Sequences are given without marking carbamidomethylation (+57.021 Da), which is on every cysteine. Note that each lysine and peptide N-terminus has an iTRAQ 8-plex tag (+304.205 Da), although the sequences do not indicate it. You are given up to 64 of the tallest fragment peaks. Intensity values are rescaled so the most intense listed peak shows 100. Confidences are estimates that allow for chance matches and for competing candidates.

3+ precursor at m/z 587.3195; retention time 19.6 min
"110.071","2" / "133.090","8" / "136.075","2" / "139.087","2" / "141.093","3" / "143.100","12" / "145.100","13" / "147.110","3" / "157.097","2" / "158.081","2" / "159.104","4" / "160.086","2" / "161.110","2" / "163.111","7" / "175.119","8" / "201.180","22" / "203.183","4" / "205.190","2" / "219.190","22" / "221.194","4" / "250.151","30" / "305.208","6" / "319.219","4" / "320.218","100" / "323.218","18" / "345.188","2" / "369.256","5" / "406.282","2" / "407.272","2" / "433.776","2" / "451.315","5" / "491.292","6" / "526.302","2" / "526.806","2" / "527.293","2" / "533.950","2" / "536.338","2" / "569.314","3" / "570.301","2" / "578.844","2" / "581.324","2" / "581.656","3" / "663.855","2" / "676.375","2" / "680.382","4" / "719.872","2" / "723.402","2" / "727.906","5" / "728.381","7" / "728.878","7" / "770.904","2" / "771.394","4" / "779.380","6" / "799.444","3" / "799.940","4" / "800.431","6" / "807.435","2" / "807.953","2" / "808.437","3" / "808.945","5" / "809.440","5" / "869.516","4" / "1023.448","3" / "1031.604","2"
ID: KEDAANNYAR
Match confidence: weak
Annotation: [(175.12, "y(1)"), (779.38, "y(7)"), (491.29, "b(3)^2+"), (369.26, "b(1)^2+"), (581.66, "p-NH3^3+"), (1023.45, "y(9)"), (676.38, "b(7)^2+"), (136.08, "imm(Y)"), (581.32, "p-H2O^3+"), (433.78, "b(2)^2+"), (526.81, "b(4)^2+")]

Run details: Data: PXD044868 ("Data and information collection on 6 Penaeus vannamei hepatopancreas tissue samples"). Biological source: Penaeus vannamei. Sample conditions: material: hepatopancreas; treatment: white spot syndrome virus infection; time: 12 h post infection. Proteins were cut into peptides with trypsin. Data acquired on Q Exactive HF.